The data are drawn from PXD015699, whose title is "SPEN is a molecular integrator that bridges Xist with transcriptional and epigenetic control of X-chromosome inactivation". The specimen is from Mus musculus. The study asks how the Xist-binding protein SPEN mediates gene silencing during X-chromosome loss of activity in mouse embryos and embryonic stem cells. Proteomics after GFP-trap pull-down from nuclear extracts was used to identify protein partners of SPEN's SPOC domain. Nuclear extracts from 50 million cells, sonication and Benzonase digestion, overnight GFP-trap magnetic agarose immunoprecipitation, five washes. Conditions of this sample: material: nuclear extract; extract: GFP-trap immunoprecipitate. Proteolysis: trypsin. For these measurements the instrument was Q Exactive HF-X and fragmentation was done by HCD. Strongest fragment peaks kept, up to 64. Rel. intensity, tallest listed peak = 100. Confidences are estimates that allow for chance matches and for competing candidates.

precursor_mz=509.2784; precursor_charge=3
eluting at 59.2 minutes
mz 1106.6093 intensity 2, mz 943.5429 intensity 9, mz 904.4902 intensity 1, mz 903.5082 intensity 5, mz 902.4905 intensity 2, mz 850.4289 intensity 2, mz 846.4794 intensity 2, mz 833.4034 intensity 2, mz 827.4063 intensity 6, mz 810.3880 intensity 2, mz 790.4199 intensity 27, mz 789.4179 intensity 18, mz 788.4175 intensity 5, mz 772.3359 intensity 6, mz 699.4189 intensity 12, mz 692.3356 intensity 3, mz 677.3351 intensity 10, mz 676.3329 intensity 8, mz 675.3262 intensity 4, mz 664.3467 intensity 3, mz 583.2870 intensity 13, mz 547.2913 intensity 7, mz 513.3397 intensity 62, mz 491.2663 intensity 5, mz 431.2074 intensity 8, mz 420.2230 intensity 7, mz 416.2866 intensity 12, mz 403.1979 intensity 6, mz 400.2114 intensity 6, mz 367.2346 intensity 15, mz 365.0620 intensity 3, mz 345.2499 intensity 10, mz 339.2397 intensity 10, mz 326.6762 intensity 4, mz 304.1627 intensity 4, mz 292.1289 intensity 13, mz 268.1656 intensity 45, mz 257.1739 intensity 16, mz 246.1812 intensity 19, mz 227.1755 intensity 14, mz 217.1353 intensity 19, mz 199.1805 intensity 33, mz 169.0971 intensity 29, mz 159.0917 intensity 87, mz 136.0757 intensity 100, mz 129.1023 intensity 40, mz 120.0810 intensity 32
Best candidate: YQKYPFWPAVVK (99%)
Mods: none
Elemental formula: C78H108N16O16
Calculated monoisotopic mass: 1524.8129 Da
Share of listed intensity explained: 73%
Cleavages seen: 9 of 11
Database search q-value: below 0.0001
Source protein: PWWP domain-containing DNA repair factor 3A (Pwwp3a, Q6DID5)
Position in protein: 391-402
Order not fixed by the main ion series: Y1-Q2, V11-K12
Annotated peaks: 136.0757 (imm Y), 159.0917 (imm W), 513.3397 (y5), 268.1656 (PAV internal), 129.1023 (y1-H2O), 120.0810 (imm F), 169.0971 (PA internal), 246.1812 (y2), 257.1739 (y5++), 367.2346 (PAVV internal), 292.1289 (b2), 583.2870 (b4), 416.2866 (y4), 699.4189 (y6), 345.2499 (y3), 943.5429 (y8), 431.2074 (PFW internal), 420.2230 (b3), 403.1979 (b3-NH3), 827.4063 (b6), 846.4794 (y7), 1106.6093 (y9), 810.3880 (b6-NH3)